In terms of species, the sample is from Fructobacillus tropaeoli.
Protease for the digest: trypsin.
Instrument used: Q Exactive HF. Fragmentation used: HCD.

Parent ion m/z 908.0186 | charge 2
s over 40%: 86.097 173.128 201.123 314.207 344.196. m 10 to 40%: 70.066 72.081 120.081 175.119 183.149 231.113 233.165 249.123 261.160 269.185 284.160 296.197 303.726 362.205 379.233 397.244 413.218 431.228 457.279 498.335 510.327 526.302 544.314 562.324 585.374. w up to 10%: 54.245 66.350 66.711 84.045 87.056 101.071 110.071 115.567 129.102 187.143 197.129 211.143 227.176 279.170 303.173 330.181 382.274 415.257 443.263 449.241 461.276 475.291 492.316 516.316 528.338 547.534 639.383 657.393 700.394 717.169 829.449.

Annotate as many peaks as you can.
y1 +R 175.119 | y4 +PIL 498.335 | y5 +S 585.374 | y6 +D 700.394 | y7 +E 829.449 | b2 +SI 201.123 | b3 +L 314.207 | b4 +F 461.276 | b5 +T 562.324 | b3-H2O 296.197 | b4-H2O 443.263 | b5-H2O 544.314 | b6-H2O 657.393 | a2 173.128 | internal-LP-CO 183.149 | internal-LP 211.143 | internal-IL 227.176 | internal-FT-H2O 231.113 | internal-LF-CO 233.165 | internal-FT 249.123 | internal-LF 261.160 | internal-LFT-H2O 344.196 | internal-LFT 362.205 | internal-ILFT 475.291 | Imm-P 70.066 | Imm-E-H2O 84.045 | Imm-L/I 86.097 | Imm-F 120.081

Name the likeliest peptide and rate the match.
SILFTLPLTEDSPILR [0.99]

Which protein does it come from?
UPF0053 family (TlyC) (FTRO_0040510, A0A3F3GZ85), residues 178 to 193.